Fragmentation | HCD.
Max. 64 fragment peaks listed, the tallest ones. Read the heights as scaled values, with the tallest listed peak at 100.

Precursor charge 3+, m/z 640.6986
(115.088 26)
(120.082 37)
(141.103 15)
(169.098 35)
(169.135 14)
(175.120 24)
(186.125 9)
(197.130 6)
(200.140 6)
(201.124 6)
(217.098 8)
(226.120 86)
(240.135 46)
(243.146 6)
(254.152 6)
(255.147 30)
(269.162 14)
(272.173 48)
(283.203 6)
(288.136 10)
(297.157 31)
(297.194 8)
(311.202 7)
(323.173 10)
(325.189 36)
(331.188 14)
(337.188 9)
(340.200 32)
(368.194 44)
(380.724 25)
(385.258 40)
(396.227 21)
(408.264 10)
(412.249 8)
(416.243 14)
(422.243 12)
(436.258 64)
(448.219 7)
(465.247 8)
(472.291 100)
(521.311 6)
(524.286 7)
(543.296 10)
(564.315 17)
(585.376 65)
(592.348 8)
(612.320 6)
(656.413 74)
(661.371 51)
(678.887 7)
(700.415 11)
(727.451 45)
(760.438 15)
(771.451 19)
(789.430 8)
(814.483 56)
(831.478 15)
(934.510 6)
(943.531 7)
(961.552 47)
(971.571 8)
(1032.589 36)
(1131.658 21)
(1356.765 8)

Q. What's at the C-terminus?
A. Arginine, written R.

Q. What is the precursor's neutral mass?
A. 1919.074 Da, where the mass equals 3 times (m/z − 1.00728).

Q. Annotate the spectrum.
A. {"y1+ +R": 175.120, "y2+ +P": 272.173, "y3+ +L": 385.258, "y4+ +S": 472.291, "y5+ +L": 585.376, "y6+ +A": 656.413, "y7+ +A": 727.451, "y8+ +S": 814.483, "y9+ +F": 961.552, "y10+ +A": 1032.589, "y11+ +V": 1131.658, "y13+ +PQ": 1356.765, "y13++": 678.887, "b3+ +GAP": 226.120, "b4+ +A": 297.157, "b5+ +A": 368.194, "b6+ +P": 465.247, "b7+ +V": 564.315, "b8+ +P": 661.371, "b9+ +Q": 789.430, "y2-NH3+": 255.147, "a4+": 269.162, "a5+": 340.200, "int AP-CO": 141.103, "int AP": 169.098, "int PV-CO": 169.135, "int PV": 197.130, "int LS": 201.124, "int APA": 240.135, "int VPQ": 325.189, "int PAAP": 337.188, "int PQVA": 396.227, "int PVPQ": 422.243, "int PAAPV": 436.258, "int PVPQV": 521.311, "int PQVAF": 543.296, "int PVPQVA": 592.348, "immonium F": 120.082}

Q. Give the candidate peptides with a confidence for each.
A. GAPAAPVPQVAFSAALSLPR
Chance of being right: 99%

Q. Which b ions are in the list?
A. b3, b4, b5, b6, b7, b8 and b9.

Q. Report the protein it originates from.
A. EMILIN-1 (EMILIN1, Q9Y6C2), residues 862 to 881.